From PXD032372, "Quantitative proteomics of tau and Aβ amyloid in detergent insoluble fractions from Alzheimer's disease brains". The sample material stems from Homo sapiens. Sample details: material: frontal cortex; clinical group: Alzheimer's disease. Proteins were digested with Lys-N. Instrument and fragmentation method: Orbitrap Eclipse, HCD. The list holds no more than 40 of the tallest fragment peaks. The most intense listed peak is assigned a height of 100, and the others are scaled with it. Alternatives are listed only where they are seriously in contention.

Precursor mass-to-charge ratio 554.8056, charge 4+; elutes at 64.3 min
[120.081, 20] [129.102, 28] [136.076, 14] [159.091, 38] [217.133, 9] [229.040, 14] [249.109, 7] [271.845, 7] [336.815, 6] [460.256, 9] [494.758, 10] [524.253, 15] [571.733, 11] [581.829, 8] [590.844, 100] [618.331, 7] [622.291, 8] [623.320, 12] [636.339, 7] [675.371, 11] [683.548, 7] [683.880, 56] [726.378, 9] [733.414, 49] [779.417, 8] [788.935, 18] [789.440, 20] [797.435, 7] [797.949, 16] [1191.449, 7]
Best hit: KFTM[+15.9949]VQVWPVRQVRPVTE
Match probability: 90%
Chemical formula: C101H162N28O26S; Mass error: -0.1 ppm; Matched intensity: 69%; Cleavages seen: 6 of 17; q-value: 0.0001; From protein: V-type proton ATPase catalytic subunit A (ATP6V1A, P38606); Protein's organism: Homo sapiens; Stretches of unproven order: K1-M4, P9-V16, T17-E18
Peak labels: [(120.081, "Imm-F"), (159.091, "Imm-W"), (249.109, "y(2)"), (460.256, "b(4)-CH4SO"), (524.253, "b(4)"), (581.829, "y(10)-H2O^2+"), (590.844, "y(10)^2+"), (623.320, "b(5)"), (675.371, "y(11)-NH3^2+"), (683.880, "y(11)^2+"), (733.414, "y(12)^2+"), (788.935, "y(13)-NH3^2+"), (789.440, "y(13)-NH3^2+ M+1"), (797.435, "y(13)^2+")]